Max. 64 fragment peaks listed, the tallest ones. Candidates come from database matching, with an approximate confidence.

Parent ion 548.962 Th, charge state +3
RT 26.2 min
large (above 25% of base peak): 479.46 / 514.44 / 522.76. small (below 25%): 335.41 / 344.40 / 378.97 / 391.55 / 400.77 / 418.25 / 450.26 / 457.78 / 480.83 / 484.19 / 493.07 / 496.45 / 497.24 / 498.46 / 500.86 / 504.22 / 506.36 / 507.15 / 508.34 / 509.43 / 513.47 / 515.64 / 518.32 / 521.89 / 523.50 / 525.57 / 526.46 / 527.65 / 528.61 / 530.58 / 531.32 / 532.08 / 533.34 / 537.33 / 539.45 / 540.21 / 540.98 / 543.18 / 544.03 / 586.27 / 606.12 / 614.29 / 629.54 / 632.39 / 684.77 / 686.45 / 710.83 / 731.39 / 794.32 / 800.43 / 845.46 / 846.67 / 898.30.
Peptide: RYEHTLNVVDSALK
Reliability: 99%
Alternatives: nothing close
Mods: none | Chemical formula: C72H117N21O23 | Calculated mass: 1643.8631 Da | Matched intensity: 40% | Backbone bonds with an ion: 4 of 13 | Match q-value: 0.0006 | Observed mass: 1643.864 Da
Peak annotations: y9^2 = 479.46 | p-18^3 = 543.18 | y8 = 845.46 | b5^2 = 344.40 | y6 = 632.39 | b7^2 = 457.78

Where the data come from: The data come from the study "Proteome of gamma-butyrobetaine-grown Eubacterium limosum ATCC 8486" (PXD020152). Species sampled: Eubacterium limosum. Recorded for this sample: strain: ATCC 8486; genome: CP019962.1; material: cells; treatment: gamma-butyrobetaine as growth substrate; dose: 50 mM; medium: defined anaerobic low salt medium. enzyme=trypsin. Instrument | Orbitrap Fusion. The fragment scans are low resolution (about ±0.5 m/z).